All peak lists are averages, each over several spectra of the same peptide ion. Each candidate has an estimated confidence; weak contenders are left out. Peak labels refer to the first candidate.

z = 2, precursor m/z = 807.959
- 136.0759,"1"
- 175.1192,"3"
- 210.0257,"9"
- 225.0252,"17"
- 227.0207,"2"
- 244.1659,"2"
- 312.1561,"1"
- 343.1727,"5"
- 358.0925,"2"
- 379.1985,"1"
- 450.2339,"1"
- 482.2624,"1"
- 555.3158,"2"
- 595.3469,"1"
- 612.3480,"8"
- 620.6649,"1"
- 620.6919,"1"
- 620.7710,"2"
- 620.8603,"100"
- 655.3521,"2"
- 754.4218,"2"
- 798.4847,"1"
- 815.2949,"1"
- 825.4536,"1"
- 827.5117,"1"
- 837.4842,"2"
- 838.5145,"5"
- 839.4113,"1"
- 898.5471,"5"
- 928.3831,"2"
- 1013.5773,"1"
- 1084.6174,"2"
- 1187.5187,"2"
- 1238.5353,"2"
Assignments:
175.12: y1 +R
827.51: y8
898.55: y9 +A
1013.58: y10 +D
1084.62: y11 +A
620.86: y12^2 +R
612.35: y12-NH3^2
655.35: b13-H2O^2
343.17: internal-RAD
Peptide: M[Oxidation]VKRADAGAIVAQLR (prob. 0.90)
Modified residues: oxidation on M1; Protein match: Bifunctional polymyxin resistance protein ArnA (arnA, P77398); Species: Escherichia coli

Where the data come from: Source organism: Escherichia coli. The fragments were produced by HCD.